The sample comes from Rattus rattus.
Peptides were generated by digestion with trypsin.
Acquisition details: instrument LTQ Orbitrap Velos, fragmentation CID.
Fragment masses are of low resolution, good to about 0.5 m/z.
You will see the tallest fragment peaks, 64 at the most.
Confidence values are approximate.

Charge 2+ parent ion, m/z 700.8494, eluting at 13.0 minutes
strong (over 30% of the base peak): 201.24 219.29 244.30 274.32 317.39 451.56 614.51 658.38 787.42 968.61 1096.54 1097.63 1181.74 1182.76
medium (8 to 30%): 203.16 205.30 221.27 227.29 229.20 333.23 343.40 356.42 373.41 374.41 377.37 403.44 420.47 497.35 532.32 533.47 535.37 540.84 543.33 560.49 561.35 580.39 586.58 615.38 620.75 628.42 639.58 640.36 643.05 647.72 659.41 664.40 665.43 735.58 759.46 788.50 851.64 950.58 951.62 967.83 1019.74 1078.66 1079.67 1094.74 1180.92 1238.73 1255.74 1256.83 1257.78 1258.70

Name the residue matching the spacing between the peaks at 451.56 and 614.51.
Subtraction gives 162.95, which matches the residue mass of tyrosine (Y) (163.06).

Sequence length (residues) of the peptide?
Residue count: 9.

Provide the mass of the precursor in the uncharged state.
1399.684 Da, which is the difference m/z − 1.00728 multiplied by 2.

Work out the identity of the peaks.
a2: 201.24
b6: 658.38
y1: 451.56
y2: 614.51
b7: 787.42
b5: 543.33
b2: 229.20
b6-H2O: 640.36
b8: 950.58
b6 isotope: 659.41
y2 isotope: 615.38
b7 isotope: 788.50
a7: 759.46
b8 isotope: 951.62

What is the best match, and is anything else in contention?
(+42.01)-GEASRDEYK(+304.21), fairly confident, 95%

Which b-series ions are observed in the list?
b2, b5, b6, b7 and b8.